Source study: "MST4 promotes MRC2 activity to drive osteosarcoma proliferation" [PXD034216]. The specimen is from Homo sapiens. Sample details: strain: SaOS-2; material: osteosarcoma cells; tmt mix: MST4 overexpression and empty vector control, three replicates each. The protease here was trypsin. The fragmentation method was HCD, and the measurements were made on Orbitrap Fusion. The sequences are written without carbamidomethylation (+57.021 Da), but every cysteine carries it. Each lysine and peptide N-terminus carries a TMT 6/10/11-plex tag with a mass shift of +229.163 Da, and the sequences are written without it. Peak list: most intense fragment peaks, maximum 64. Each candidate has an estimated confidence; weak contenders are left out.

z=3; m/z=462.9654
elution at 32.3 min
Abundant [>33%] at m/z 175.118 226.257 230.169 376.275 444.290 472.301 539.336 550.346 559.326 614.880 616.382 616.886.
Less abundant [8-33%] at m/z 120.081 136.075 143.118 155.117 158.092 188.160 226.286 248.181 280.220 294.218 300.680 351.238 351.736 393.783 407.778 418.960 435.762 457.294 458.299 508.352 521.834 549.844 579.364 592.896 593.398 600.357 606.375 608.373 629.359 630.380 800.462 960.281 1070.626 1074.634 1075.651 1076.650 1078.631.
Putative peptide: KNLEVGIR
Confidence: 99%
Modified residues: only the fixed ones
Chemical formula: C56[13C]8H113N15[15N]2O16
Calculated monoisotopic mass: 1385.8760 Da
Bond coverage: 7 of 7
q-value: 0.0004
From protein: Leydig cell tumor 10 kDa protein homolog (C19orf53, Q9UNZ5)
Protein positions: 51-58
Order not fixed by the main ion series: none
Fragment assignments:
175.118 → y1
444.290 → y4
800.462 → y7
294.218 → b1^2
351.238 → b2^2
407.778 → b3^2
472.301 → b4^2
521.834 → b5^2
550.346 → b6^2
158.092 → y1-NH3
457.294 → precursor-NH3^3
230.169 → cleaved tag